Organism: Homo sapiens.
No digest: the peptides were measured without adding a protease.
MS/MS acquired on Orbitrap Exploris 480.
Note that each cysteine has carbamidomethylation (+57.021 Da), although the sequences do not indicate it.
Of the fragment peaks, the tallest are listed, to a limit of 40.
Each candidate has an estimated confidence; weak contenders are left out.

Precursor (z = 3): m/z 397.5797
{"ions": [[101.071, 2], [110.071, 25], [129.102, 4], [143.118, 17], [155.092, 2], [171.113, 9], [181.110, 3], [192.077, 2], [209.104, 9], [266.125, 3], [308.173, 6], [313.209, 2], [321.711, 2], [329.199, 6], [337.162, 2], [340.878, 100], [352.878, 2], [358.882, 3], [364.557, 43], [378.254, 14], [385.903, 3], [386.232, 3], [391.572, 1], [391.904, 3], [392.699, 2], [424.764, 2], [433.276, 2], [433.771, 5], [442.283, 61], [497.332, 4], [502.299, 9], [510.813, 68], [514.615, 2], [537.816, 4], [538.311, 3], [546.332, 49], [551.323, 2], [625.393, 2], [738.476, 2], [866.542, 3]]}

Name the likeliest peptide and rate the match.
VAHQLQALRR-(amid), probability 0.99

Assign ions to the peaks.
* 321.711 = y5++
* 378.254 = y6++
* 442.283 = y7++
* 510.813 = y8++
* 340.878 = y8+++
* 546.332 = y9++
* 364.557 = y9+++
* 171.113 = b2+
* 308.173 = b3+
* 313.209 = y2-NH3+
* 497.332 = y4-NH3+
* 625.393 = y5-NH3+
* 738.476 = y6-NH3+
* 433.771 = y7-NH3++
* 502.299 = y8-NH3++
* 537.816 = y9-NH3++
* 143.118 = a2+
* 391.572 = prec-H2O+++
* 391.904 = prec-NH3+++
* 181.110 = int. AH-CO
* 209.104 = int. AH
* 266.125 = int. HQ
* 337.162 = int. AHQ
* 101.071 = immonium Q
* 110.071 = immonium H